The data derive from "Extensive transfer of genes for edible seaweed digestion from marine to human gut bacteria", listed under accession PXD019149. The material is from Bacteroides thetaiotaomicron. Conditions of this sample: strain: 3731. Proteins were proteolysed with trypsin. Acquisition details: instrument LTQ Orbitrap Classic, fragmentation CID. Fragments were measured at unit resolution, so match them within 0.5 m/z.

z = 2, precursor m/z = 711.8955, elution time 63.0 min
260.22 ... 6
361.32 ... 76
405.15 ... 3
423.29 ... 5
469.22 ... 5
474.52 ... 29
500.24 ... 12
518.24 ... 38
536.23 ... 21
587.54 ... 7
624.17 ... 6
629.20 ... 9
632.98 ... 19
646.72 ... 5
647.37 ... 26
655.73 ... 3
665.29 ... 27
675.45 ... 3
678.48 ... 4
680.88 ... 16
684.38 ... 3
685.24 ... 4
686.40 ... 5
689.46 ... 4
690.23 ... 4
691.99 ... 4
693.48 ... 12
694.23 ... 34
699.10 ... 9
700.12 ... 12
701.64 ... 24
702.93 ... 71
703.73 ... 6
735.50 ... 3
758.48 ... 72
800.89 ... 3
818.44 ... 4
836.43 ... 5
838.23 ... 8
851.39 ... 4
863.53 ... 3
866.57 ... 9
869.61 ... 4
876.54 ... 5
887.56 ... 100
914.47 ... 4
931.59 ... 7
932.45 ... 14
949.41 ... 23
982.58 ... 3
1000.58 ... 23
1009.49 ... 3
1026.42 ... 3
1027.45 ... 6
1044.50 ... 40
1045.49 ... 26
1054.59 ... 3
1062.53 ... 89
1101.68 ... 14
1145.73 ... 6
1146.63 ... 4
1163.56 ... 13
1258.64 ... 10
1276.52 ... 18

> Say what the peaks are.
260.22 -> y2 +LK, 361.32 -> y3 +T, 587.54 -> y5 +IL, 701.64 -> y6 +N, 758.48 -> y7 +G, 887.56 -> y8 +E, 1000.58 -> y9 +L, 1101.68 -> y10 +T, 632.98 -> y11++ +Y, 423.29 -> b4, 536.23 -> b5 +L, 665.29 -> b6 +E, 836.43 -> b8 +GN, 949.41 -> b9 +I, 1062.53 -> b10 +L, 1163.56 -> b11 +T, 1276.52 -> b12 +L, 684.38 -> y6-NH3, 869.61 -> y8-H2O, 982.58 -> y9-H2O, 405.15 -> b4-H2O, 518.24 -> b5-H2O, 647.37 -> b6-H2O, 818.44 -> b8-H2O, 931.59 -> b9-H2O, 932.45 -> b9-NH3, 1044.50 -> b10-H2O, 1258.64 -> b12-H2O, 702.93 -> precursor-H2O++

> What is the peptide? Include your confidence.
#1 GTYTLEGNILTLK, probability 99%

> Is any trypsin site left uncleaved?
No missed cleavages.

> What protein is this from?
Copper resistance protein NlpE (PO127_03220, A0AAP3SAW8), residues 93 to 105; it is shared, with other genes numbering 3.

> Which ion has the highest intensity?
m/z 887.56 = y8; the last 8 residues (EGNILTLK), charge 1+.

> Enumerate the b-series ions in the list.
b4, b5, b6, b8, b9, b10, b11 and b12.